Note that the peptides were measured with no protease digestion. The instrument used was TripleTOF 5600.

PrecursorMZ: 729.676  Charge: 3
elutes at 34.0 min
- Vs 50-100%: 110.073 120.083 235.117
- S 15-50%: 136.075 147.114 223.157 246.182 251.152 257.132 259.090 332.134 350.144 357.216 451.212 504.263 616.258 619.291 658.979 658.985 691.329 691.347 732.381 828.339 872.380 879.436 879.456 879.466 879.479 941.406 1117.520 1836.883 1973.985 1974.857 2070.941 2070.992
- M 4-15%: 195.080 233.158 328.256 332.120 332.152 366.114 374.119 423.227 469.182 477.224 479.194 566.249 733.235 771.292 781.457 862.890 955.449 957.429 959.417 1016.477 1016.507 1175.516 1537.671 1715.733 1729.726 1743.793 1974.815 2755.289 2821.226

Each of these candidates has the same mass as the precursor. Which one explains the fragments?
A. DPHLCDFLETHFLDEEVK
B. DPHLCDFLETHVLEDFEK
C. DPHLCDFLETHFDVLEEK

A, that is, DPHLCDFLETHFLDEEVK. Matching the b and y ions to the spectrum gives 14 for A, 11 for B and 11 for C.

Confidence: 99%
Peak identities: 147.114 y1; 246.182 y2; 504.263 y4; 619.291 y5; 732.381 y6; 879.436 y7; 1016.507 y8; 1117.520 y9; 862.890 y14(2+); 1974.857 y16; 658.979 y16(3+); 691.329 y17(3+); 350.144 b3; 566.249 b5; 828.339 b7; 941.406 b8; 357.216 y3-H2O; 195.080 b2-H2O; 332.134 b3-H2O; 332.120 int(LCD); 366.114 int(CDF); 374.119 int(DEE); 451.212 int(PHLC); 469.182 int(HLCD); 479.194 int(LCDF); 110.073 imm. H; 120.083 imm. F